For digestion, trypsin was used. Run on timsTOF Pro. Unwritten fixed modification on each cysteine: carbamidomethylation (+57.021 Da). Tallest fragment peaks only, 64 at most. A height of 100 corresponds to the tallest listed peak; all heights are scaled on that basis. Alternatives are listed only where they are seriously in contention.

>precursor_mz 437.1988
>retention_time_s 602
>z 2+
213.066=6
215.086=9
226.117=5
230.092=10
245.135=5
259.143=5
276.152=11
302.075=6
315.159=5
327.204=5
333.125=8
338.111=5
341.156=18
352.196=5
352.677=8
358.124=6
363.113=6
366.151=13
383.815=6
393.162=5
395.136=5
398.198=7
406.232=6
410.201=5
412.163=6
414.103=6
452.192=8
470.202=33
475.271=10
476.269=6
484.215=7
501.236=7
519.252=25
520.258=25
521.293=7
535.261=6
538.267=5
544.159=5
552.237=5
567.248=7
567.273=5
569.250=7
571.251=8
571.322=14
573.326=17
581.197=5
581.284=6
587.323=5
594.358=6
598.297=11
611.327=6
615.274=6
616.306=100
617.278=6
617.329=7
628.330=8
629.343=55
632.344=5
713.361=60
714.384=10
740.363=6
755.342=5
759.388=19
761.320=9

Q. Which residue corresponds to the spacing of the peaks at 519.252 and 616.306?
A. Observed difference: 97.054. Matching residue: proline (P). Residue mass: 97.053.

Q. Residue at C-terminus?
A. K (lysine).

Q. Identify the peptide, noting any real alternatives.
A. CPPGWEK
Estimated confidence: 0.95

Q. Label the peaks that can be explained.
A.
276.15,y2
519.25,y4
616.31,y5
713.36,y6
412.16,b4
501.24,y4-18
598.30,y5-18
230.09,a2
341.16,int. PGW
470.20,int. PGWE